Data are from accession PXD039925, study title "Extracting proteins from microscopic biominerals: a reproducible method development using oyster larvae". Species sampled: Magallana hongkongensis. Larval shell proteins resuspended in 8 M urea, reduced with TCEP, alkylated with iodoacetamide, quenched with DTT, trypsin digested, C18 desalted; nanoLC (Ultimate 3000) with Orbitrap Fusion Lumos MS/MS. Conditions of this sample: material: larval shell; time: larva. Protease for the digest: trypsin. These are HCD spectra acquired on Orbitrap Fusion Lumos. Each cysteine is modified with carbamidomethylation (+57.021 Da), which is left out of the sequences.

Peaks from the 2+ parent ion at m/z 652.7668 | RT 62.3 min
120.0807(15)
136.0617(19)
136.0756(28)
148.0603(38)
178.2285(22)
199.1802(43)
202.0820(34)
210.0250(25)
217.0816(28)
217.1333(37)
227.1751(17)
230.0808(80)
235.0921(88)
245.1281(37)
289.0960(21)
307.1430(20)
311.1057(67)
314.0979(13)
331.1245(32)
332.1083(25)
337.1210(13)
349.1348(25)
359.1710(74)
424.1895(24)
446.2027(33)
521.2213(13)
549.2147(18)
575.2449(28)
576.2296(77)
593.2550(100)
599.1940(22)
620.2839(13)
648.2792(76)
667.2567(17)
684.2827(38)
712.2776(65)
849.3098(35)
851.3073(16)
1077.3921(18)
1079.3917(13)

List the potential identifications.
YM(+15.99)LCGAPFNSE
Chance of being right: 0.99

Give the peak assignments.
120.08 -> Imm-F | 136.08 -> Imm-Y | 148.06 -> y1 | 202.08 -> internal NS | 217.08 -> y2-H2O | 217.13 -> internal PF-CO | 235.09 -> y2 | 245.13 -> internal PF | 289.10 -> internal CGA | 311.11 -> b2 | 331.12 -> y3-H2O | 332.11 -> y3-NH3 | 349.13 -> y3 | 359.17 -> internal PFN | 424.19 -> b3 | 446.20 -> internal PFNS | 575.24 -> y5-H2O | 576.23 -> y5-NH3 | 593.26 -> y5 | 648.28 -> b6-CH4SO | 684.28 -> a6 | 712.28 -> b6